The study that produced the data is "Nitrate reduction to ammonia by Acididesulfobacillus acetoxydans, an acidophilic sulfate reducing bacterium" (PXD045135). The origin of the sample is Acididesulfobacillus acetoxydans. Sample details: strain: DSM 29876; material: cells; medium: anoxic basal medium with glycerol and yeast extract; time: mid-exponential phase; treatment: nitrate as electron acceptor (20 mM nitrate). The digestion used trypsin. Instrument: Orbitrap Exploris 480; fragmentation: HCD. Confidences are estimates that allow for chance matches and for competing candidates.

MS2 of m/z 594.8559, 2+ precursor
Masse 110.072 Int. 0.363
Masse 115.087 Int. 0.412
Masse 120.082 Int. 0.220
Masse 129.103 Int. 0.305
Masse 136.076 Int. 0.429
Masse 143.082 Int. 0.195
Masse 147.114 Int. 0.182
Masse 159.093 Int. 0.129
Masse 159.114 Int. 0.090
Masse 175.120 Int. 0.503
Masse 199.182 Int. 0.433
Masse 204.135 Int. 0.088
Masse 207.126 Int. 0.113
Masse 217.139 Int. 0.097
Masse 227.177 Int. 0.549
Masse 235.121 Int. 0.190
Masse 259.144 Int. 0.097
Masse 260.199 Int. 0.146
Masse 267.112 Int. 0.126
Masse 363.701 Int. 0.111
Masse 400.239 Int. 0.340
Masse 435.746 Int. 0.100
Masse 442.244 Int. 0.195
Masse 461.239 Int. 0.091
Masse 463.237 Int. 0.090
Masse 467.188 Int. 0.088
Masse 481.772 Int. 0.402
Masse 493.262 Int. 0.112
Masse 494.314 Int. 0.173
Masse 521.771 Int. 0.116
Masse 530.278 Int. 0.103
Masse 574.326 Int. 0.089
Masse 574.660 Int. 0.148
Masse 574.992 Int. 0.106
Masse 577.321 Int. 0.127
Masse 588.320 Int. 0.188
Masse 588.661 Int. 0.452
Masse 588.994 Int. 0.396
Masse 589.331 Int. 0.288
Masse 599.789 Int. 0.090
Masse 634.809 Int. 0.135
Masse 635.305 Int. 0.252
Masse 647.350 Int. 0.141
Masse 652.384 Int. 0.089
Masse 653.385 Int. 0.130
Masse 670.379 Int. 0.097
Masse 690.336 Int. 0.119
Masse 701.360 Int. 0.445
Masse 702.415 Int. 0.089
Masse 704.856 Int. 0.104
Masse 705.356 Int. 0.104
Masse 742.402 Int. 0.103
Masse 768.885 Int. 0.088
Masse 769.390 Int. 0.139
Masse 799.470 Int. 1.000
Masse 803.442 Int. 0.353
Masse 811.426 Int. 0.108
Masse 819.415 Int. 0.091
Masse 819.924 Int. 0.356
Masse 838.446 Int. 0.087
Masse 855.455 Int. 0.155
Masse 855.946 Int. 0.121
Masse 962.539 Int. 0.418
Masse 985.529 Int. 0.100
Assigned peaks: 799.470 y7, 227.177 b2, 199.182 a2, 136.076 imm(Y), 962.539 y8, 481.772 y8 2+, 400.239 y7 2+, 129.103 y1-H2O, 589.331 y5, 147.114 y1, 461.239 y4, 702.415 y6, 204.135 y2
Proposed sequence: ILYPLKQEGK, 99%
Error: +4.9 ppm | Bond coverage: 7 of 9 | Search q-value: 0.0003 | From protein: Molybdopterin oxidoreductase (DEACI_1719, A0A8S0Y3Z7) | Residues: 61-70 | Organism: Acididesulfobacillus acetoxydans